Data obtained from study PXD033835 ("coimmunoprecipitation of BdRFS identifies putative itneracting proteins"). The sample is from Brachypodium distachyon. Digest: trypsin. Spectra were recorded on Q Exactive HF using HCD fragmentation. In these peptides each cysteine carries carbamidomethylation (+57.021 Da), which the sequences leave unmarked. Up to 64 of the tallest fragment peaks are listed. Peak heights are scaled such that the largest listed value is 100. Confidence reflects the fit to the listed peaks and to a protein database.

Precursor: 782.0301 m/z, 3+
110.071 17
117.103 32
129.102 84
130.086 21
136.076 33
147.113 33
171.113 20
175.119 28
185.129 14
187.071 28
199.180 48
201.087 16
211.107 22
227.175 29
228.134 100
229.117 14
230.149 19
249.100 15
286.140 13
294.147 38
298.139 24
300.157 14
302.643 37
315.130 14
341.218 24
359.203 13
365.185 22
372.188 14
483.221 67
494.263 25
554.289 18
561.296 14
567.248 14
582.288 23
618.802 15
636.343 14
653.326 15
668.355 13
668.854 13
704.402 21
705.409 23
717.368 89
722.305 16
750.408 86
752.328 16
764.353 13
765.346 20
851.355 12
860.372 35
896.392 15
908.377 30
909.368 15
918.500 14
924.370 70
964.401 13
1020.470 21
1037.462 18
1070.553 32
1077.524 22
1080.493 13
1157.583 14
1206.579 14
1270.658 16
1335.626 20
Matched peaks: {"228.134": "b2", "129.102": "y1-H2O", "924.370": "y9", "294.147": "y2", "860.372": "y9-CH4SO", "136.076": "Y immonium", "147.113": "y1", "341.218": "b3", "211.107": "b2-NH3", "365.185": "y3", "130.086": "y1-NH3", "230.149": "y2-CH4SO", "1037.462": "y10", "752.328": "y7", "618.802": "b11²⁺", "300.157": "internal LAD", "567.248": "y5", "286.140": "internal LGD"}
Interpretation: VQLADKYMSEAALGDANSDAM(ox)K (prob. 90%)
Mods: oxidation on M21
Elemental formula: C97H158N26O37S2
Monoisotopic mass: 2343.0723 Da
Precursor mass error: -1.6 ppm
Bonds covered: 10 of 21
Protein match: Ribulose bisphosphate carboxylase/oxygenase activase, chloroplastic (LOC100836073, I1IJ15)
Residues: 401-422
Protein's organism: Brachypodium distachyon